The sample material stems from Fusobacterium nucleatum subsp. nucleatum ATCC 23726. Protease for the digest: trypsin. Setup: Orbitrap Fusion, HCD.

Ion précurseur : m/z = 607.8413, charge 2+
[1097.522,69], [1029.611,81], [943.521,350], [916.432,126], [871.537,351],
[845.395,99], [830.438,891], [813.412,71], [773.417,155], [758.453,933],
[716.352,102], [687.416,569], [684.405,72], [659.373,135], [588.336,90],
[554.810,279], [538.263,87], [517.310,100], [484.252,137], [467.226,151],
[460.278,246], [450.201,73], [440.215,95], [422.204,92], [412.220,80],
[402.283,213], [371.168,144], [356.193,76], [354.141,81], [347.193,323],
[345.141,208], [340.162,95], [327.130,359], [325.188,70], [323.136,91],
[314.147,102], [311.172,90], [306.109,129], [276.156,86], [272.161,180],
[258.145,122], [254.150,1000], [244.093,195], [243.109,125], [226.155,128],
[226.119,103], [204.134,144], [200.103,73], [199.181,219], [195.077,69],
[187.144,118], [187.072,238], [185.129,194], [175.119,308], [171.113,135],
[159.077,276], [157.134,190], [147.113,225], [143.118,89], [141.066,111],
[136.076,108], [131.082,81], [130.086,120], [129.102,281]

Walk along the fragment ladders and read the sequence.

The precursor at m/z 607.8413, charge 2+, has a neutral mass of 1213.668 Da.

With water plus a proton (19.018) as the starting point, the y ladder from the C-terminus reads:
y1 147.113: +128.095 = K
y2 276.156: +129.043 = E
y3 347.193: +71.037 = A
y4 460.278: +113.085 = L/I
y5 588.336: +128.058 = Q
y6 659.373: +71.037 = A
y7 773.417: +114.044 = N
y8 830.438: +57.021 = G
y9 943.521: +113.083 = L/I
What remains between the final y ion and the whole peptide (MH+)? 271.15 = residues left unassigned

b ladder (N-terminus first), start = proton (1.007):
b2 159.077: +158.070 = a gap consistent with A + S, or G + T
b3 272.161: +113.084 = L/I

So far the sequence reads <gap 158.070>LLGNAQLAEK, with masses in place of the unread parts. Leu and Ile weigh the same, so both are written L.

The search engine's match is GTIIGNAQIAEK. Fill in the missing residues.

- GT: calculated 158.069, observed 158.070
The whole peptide comes to 1213.667 Da, against 1213.668 measured.

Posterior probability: 99%
Matched peaks: 129.102 -> y1-H2O; 130.086 -> y1-NH3; 131.082 -> a2; 141.066 -> b2-H2O; 147.113 -> y1; 159.077 -> b2; 243.109 -> int. GNA; 254.150 -> b3-H2O; 258.145 -> y2-H2O; 272.161 -> b3; 276.156 -> y2; 314.147 -> int. NAQ; 347.193 -> y3; 356.193 -> int. IGNA; 371.168 -> int. GNAQ; 460.278 -> y4; 588.336 -> y5; 659.373 -> y6; 773.417 -> y7; 813.412 -> y8-NH3; 830.438 -> y8; 943.521 -> y9
Likely interfering peptide: DAGTIAGLDVKR/2 at m/z 608.34, with 175.119 -> y1; 187.072 -> b2; 244.093 -> b3; 345.141 -> b4; 402.283 -> y3; 517.310 -> y4; 687.416 -> y6; 758.453 -> y7; 871.537 -> y8; 1029.611 -> y10